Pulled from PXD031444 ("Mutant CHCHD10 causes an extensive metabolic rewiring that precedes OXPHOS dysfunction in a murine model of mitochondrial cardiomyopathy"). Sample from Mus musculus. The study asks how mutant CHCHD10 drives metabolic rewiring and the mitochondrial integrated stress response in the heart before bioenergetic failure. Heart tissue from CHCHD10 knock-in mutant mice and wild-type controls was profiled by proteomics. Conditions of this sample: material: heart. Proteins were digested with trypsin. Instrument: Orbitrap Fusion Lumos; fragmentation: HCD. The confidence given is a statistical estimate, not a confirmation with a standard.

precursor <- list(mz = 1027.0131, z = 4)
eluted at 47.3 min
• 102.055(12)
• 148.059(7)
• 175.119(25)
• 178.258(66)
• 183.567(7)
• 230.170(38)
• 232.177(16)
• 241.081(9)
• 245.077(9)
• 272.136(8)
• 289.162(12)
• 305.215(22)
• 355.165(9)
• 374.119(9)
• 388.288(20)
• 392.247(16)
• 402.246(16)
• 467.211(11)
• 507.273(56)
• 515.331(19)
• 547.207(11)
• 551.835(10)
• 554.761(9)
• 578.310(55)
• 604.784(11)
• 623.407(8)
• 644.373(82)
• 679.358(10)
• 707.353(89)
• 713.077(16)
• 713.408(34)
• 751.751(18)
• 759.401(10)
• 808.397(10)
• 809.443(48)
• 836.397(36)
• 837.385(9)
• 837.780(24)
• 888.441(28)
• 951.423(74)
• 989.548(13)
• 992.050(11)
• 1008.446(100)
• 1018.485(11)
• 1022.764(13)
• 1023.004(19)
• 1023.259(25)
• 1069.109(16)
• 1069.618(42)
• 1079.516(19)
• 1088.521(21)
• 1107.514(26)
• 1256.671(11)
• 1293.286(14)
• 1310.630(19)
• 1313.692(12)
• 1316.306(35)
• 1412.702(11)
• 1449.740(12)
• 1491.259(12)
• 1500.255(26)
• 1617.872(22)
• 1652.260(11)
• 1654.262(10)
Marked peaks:
1008.446  b7
707.353  b4
644.373  y5
951.423  b6
507.273  b2
578.310  b3
809.443  y11²⁺
836.397  b5
713.408  y13³⁺ M+1
888.441  y7
1107.514  b8
1500.255  b20-H2O²⁺
175.119  y1
305.215  whole tag
1617.872  y11
1088.521  y9
1079.516  a8
515.331  y4
1069.109  y13²⁺
713.077  y13³⁺
392.247  b1
402.246  y3
102.055  imm. E
1491.259  y21-NH3²⁺
289.162  y2
679.358  a4
759.401  y6
808.397  a5
245.077  int(ED)
374.119  int(EED)
272.136  y2-NH3
Top candidate: [TMTpro]-SDAEEDGVTGSQDEEDSK[TMTpro]PK[TMTpro]AEEDEILNR
Reliability: near certain
Modifications: a TMTpro tag on the N-terminus, a TMTpro tag on K18 and a TMTpro tag on K20
Molecular formula: C151[13C]21H277N39[15N]6O69
Intensity explained: 63%
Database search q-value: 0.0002
Neutral mass: 4104.023 Da